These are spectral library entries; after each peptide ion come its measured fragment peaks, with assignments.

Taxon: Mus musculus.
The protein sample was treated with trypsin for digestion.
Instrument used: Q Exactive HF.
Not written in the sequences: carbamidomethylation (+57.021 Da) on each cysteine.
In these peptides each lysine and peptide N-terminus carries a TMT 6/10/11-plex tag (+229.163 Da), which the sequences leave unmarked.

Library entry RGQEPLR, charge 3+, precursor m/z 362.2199
175.119;999 <y(1)>|336.703;706|
385.256;680 <y(3)>|350.701;411 <b(4)^2+>|
399.227;373 <b(5)^2+>|358.229;306|
443.293;295 <b(2)>|102.056;258 <immonium E>|
426.267;257 <b(2)-NH3>|554.326;220 <b(3)-NH3>|
115.087;214|158.093;212 <y(1)-NH3>|
183.150;190 <internal PL-CO>|230.170;185 <whole tag>|
116.071;178|286.180;173 <b(3)^2+>|
112.087;172 <immonium R-NH3>|288.204;167 <y(2)>|
330.234;164|530.303;153|
529.301;152|528.299;149|
287.192;134|272.184;133|
526.330;132|699.381;127 <y(6)>|
368.229;114 <y(3)-NH3>|369.246;106|
441.771;105|247.197;103|
211.144;100 <internal PL>|496.289;95 <y(4)-H2O>|
329.193;90|271.177;86 <y(2)-NH3>|
234.145;86|193.132;81 <y(3)^2+>|
297.711;81|201.139;80|
683.367;79 <b(4)-NH3>|457.251;76
Probability: 99%

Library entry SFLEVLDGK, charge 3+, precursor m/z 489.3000
706.399;999 <b(4)>|230.171;939 <whole tag>|
376.276;855 <y(1)>|433.298;641 <y(2)>|
548.325;572 <y(3)>|464.272;459 <b(2)>|
577.356;455 <b(3)>|120.081;315 <immonium F>|
678.404;243 <a(4)>|448.191;242|
317.202;193 <b(1)>|430.180;144|
543.335;130|175.119;128|
436.276;125 <a(2)>|661.411;122 <y(4)>|
805.466;117 <b(5)>|549.368;111|
102.055;108 <immonium E>|473.329;98|
176.160;94|428.164;80|
370.160;73|136.076;73|
188.160;66|656.417;65|
332.232;64|372.175;59|
530.314;58 <y(3)-H2O>|259.108;58|
515.302;58|820.476;55|
386.261;47|777.471;47 <a(5)>|
412.174;46|185.165;46|
331.234;45|201.124;45|
301.208;44|705.397;44
Probability: 90%